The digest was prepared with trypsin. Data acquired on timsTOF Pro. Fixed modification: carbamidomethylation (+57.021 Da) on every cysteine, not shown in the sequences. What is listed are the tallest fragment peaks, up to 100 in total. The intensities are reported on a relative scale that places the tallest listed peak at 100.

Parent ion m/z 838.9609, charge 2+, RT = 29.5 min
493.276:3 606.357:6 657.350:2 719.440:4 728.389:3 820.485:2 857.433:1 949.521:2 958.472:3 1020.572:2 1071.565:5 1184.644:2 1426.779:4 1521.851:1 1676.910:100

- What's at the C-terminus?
  K = lysine.

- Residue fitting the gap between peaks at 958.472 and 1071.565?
  The gap is 113.093, which matches leucine or isoleucine (L/I), residue mass 113.084.

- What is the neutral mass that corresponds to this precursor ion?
  The m/z less the proton mass (1.00728), all multiplied by 2, is 1675.907 Da.

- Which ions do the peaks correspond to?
  657.350  y6
728.389  y7 +A
857.433  y8 +E
958.472  y9 +T
1071.565  y10 +L
1184.644  y11 +I
1426.779  y13 +EL
493.276  b4
606.357  b5 +I
719.440  b6 +L
820.485  b7 +T
949.521  b8 +E
1020.572  b9 +A
1521.851  y14-H2O
1676.910  precursor

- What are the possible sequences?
  HIELILTEAPENVAK
Confidence: secure, 99%

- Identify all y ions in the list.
  y6, y7, y8, y9, y10, y11 and y13.